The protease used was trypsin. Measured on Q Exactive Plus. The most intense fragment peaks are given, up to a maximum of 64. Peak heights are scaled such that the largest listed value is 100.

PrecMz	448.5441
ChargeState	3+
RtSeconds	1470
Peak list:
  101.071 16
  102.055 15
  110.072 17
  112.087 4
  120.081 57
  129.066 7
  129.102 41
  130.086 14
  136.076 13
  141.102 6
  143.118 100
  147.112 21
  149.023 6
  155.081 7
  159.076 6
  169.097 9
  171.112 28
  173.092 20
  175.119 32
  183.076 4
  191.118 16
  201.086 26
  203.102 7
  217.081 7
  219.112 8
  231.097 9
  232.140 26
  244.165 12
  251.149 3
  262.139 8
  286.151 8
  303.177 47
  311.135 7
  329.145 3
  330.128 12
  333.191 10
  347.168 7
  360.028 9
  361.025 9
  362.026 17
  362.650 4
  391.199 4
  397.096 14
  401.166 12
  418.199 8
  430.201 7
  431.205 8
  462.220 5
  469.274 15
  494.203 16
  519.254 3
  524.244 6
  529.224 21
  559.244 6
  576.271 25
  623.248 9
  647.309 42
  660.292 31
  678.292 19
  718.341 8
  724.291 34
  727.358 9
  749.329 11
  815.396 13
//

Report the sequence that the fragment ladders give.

The precursor is at m/z 448.5441, its charge is 3+, and its neutral mass is 1342.610 Da.

y ladder (C-terminus first), start = water + proton (19.018):
y1 175.119: +156.101 = R
y2 303.177: +128.058 = Q
y3 418.199: +115.022 = D
y4 519.254: +101.055 = T
y5 576.271: +57.017 = G
y6 647.309: +71.038 = A
y7 718.341: +71.032 = A
y8 815.396: +97.055 = P
Mass difference, last y ion to MH+: 528.22 = an unassigned stretch

Reading from the N-terminal end, the b series starts at a proton (1.007):
b2 201.086: +200.079 = a gap that fits A + E (order open)
b3 330.128: +129.042 = E
b4 401.166: +71.038 = A
b5 529.224: +128.058 = Q

These steps get as far as [gap 200.079]EAQPAAGTDQR, leaving the gaps open.

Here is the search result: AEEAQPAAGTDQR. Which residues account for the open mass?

200.079 Da is AE, whose residues add up to 200.080.
The whole peptide comes to 1342.611 Da, against 1342.610 measured.

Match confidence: 99%
Identified fragments:
y1: 175.12
y2: 303.18
y3: 418.20
y4: 519.25
y5: 576.27
y6: 647.31
y7: 718.34
y8: 815.40
b2: 201.09
b3: 330.13
b4: 401.17
b5: 529.22
y2-NH3: 286.15
y5-NH3: 559.24
b2-H2O: 183.08
a2: 173.09
internal-EAQ-H2O: 311.14
internal-EAQ: 329.15
Imm-Q: 101.07
Imm-E: 102.06
Imm-R-NH3: 112.09